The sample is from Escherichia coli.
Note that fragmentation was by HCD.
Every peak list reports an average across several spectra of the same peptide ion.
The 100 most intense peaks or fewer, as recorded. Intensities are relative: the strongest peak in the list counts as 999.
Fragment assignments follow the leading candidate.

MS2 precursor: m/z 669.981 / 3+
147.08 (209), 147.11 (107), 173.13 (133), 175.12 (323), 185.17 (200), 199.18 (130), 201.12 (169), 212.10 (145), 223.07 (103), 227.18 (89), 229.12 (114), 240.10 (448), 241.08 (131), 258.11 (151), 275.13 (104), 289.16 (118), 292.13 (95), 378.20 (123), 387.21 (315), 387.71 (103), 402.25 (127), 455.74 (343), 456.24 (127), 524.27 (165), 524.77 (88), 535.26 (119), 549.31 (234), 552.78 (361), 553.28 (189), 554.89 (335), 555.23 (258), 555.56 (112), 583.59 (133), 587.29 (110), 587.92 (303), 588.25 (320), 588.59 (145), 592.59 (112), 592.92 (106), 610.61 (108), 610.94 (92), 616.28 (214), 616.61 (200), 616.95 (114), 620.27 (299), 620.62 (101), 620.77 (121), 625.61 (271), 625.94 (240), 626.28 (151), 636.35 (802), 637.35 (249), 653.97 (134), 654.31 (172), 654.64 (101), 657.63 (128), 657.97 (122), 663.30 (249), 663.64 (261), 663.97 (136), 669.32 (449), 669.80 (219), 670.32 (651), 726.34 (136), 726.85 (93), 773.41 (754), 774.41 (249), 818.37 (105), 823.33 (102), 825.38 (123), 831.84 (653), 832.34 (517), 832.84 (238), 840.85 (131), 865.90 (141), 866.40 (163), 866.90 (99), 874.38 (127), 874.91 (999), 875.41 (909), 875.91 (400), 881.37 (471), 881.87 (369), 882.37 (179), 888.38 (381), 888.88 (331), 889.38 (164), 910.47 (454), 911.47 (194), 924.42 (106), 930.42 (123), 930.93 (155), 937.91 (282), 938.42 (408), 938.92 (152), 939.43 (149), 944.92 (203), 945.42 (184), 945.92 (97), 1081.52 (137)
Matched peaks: 175.12 is y1 +R, 289.16 is y2 +N, 402.25 is y3 +I, 549.31 is y4 +F, 636.35 is y5 +S, 773.41 is y6 +H, 387.21 is y6(2+), 910.47 is y7 +H, 455.74 is y7(2+), 524.27 is y8(2+) +H, 552.78 is y9(2+) +G, 258.11 is b2 +EQ, 378.20 is y6-H2O(2+), 240.10 is b2-H2O, 241.08 is b2-NH3, 387.71 is y6(2+) isotope, 456.24 is y7(2+) isotope, 524.77 is y8(2+) isotope, 553.28 is y9(2+) isotope, 637.35 is y5 isotope, 774.41 is y6 isotope, 911.47 is y7 isotope
Ranking:
1. EQCDLLVCGHHHSFINR	0.99
Mods: none
Elemental formula: C85H130N28O25S2
Calculated monoisotopic mass: 2006.9203 Da
Backbone bonds with an ion: 10 of 16
Protein match: Universal stress protein D (uspD, P0AAB8)
Protein's organism: Escherichia coli